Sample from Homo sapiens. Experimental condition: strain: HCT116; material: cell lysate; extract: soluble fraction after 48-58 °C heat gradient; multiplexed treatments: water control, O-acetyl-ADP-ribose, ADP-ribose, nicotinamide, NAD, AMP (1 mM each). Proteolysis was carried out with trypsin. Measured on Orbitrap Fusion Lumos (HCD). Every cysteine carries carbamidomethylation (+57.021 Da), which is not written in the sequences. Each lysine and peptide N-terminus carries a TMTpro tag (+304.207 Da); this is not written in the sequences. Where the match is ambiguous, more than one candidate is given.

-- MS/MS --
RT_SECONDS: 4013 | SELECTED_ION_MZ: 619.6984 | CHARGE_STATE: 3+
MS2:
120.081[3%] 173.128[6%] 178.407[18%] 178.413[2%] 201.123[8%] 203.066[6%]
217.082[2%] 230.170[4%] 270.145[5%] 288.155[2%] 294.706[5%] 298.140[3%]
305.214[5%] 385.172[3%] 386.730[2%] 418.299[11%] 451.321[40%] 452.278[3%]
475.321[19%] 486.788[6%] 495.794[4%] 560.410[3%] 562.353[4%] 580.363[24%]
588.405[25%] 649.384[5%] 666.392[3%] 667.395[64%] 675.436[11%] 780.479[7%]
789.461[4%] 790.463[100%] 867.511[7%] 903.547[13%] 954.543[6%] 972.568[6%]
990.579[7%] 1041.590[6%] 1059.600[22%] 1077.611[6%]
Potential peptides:
#1 IGISDISSLSEK 99%
Modifications: only the fixed ones
Calculated mass: 1856.0752 Da
Cleavages seen: 11 of 11
Measured neutral mass: 1856.073 Da
Order not fixed by the main ion series: none
Interpreted peaks: {"790.463": "b5", "667.395": "y3", "451.321": "y1", "588.405": "b3", "580.363": "y2", "1059.600": "b8-H2O", "475.321": "b2", "903.547": "b6", "675.436": "b4", "418.299": "b1", "201.123": "IS internal", "780.479": "y4", "867.511": "y5", "990.579": "b7", "954.543": "y6", "203.066": "SD internal", "173.128": "IS-CO internal", "972.568": "b7-H2O", "1077.611": "b8", "305.214": "intact tag", "270.145": "ISS-H2O internal", "649.384": "y3-H2O", "562.353": "y2-H2O", "560.410": "a3", "288.155": "ISS internal", "217.082": "SE internal"}